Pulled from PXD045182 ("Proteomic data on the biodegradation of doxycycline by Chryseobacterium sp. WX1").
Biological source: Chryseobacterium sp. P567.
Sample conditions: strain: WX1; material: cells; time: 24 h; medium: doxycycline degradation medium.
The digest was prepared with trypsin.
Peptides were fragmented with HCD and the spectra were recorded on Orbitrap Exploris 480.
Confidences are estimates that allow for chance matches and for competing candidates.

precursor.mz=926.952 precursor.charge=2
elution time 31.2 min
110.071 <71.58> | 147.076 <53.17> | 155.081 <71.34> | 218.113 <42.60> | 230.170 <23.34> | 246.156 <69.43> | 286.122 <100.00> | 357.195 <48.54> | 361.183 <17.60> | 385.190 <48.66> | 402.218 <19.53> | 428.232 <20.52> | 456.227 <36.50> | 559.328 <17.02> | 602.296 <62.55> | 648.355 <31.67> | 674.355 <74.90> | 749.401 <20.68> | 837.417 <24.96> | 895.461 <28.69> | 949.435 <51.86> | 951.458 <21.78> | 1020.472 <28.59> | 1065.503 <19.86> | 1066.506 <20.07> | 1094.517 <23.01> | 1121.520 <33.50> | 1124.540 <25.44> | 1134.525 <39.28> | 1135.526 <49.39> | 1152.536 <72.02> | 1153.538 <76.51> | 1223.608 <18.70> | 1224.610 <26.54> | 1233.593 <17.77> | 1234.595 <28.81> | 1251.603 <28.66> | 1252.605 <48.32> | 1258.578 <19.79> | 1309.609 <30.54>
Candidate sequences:
#1 [+229.1629]-ESIDYNGGSVPGMVAQ (almost certain)
Elemental formula: C76[13C]4H126N19[15N]O28S | Calculated mass: 1851.8876 Da | Bonds covered: 9 of 15 | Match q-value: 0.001
Peak identities: 286.12 -> internal PGM, 1153.54 -> b9 M+1, 674.36 -> b4, 1152.54 -> b9, 602.30 -> y6, 147.08 -> y1, 1135.53 -> b9-H2O M+1, 385.19 -> internal VPGM, 218.11 -> y2, 1134.53 -> b9-H2O, 456.23 -> internal PGMVA, 1251.60 -> b10, 1224.61 -> a10 M+1, 1124.54 -> a9, 837.42 -> b5, 230.17 -> whole tag, 951.46 -> b6, 428.23 -> b2-H2O, 1066.51 -> b8 M+1, 1065.50 -> b8, 1223.61 -> a10, 1233.59 -> b10-H2O, 559.33 -> b3